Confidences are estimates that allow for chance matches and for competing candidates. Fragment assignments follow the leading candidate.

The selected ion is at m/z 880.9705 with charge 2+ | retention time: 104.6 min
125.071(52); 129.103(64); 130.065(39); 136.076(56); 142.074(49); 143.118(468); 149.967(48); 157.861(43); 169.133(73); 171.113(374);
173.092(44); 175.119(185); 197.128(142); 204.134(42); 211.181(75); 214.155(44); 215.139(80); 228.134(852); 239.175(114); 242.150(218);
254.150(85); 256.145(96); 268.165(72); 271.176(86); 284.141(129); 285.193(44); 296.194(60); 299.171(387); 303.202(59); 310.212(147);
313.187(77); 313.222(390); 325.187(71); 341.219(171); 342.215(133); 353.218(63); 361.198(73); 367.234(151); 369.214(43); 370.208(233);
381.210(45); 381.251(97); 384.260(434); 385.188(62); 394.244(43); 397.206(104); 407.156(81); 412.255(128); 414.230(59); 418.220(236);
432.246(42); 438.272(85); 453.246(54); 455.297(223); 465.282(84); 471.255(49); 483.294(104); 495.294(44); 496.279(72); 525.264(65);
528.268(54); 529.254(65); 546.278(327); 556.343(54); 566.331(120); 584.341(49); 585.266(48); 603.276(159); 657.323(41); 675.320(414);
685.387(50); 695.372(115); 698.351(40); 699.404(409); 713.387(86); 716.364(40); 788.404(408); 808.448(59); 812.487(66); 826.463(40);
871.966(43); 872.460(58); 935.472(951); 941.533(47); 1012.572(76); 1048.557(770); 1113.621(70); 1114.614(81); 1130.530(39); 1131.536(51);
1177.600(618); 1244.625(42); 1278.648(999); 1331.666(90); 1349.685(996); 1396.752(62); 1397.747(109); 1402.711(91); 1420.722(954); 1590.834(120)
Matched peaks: 143.118 (a2), 171.113 (b2), 173.092 (internal AT), 175.119 (y1), 228.134 (b3), 242.150 (internal GLA), 313.187 (internal GLAA), 313.222 (a4), 341.219 (b4), 361.198 (y2), 384.260 (a5), 394.244 (b5-H2O), 412.255 (b5), 418.220 (y3), 455.297 (a6), 465.282 (b6-H2O), 483.294 (b6), 528.268 (y4-H2O), 529.254 (y4-NH3), 546.278 (y4), 556.343 (a7), 566.331 (b7-H2O), 584.341 (b7), 675.320 (y5), 685.387 (a8), 695.372 (b8-H2O), 713.387 (b8), 788.404 (y6), 808.448 (b9-H2O), 826.463 (b9), 871.966 (precursor-H2O^2+), 872.460 (precursor-NH3^2+), 935.472 (y7), 1048.557 (y8), 1177.600 (y9), 1278.648 (y10), 1331.666 (y11-H2O), 1349.685 (y11), 1402.711 (y12-H2O), 1420.722 (y12), 1590.834 (y14)
Sequences that fit:
* GIGLAATEIFLEQGWR 99%
Modifications: none
Calculated monoisotopic mass: 1759.9257 Da
Mass error: +0.4 ppm
Bond coverage: 14 of 15
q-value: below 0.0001
Protein: Short-chain dehydrogenase/reductase SDR (Pden_4822, A1BBI9)
Taxon: Paracoccus denitrificans
Observed mass: 1759.926 Da
Order taken from the database: G1-I2

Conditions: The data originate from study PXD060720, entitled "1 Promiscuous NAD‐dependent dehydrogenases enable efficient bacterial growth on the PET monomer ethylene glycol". In terms of species, the sample is from Paracoccus denitrificans SD1. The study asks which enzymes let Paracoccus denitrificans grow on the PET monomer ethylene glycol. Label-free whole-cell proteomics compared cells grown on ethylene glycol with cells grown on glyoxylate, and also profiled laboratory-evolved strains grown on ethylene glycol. Sample conditions: material: cells. The enzyme used for digestion was trypsin. How were the spectra acquired? On Orbitrap Exploris 480, using HCD.